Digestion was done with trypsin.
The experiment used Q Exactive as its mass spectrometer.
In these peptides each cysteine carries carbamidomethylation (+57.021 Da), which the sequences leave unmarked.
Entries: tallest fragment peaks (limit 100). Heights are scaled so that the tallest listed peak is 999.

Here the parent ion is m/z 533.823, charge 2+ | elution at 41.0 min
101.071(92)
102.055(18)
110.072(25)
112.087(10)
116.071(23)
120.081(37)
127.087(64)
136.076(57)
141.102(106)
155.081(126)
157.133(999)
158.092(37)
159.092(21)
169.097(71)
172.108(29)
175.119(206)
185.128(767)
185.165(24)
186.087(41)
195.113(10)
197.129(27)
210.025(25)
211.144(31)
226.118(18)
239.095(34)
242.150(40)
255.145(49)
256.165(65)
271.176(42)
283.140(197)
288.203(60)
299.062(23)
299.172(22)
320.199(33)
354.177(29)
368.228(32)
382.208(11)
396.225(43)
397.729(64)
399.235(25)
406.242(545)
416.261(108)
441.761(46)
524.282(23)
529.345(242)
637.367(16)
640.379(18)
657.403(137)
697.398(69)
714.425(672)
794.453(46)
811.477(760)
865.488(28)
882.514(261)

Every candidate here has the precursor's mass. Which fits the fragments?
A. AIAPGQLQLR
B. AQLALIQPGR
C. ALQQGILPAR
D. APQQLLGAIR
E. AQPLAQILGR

Answer: A

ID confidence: near certain, 99%
What each peak is:
157.133  a2
185.128  b2
811.477  y7
714.425  y6
406.242  y7^2
882.514  y8
529.345  y4
175.119  y1
283.140  int(PGQ)
657.403  y5
155.081  int(PG)
416.261  y3
141.102  int(AP-28)
101.071  imm(Q)
169.097  int(AP)
697.398  y6-17
256.165  b3
397.729  y7-17^2
127.087  int(PG-28)
288.203  y2
794.453  y7-17
441.761  y8^2
396.225  int(PGQL)
271.176  y2-17
186.087  int(GQ)
242.150  int(QL)
158.092  y1-17
354.177  int(APGQ)
865.488  y8-17
399.235  y3-17
524.282  int(PGQLQ)
299.172  int(GQL)
640.379  y5-17
226.118  int(APG)
637.367  int(PGQLQL)
112.087  imm(R-17)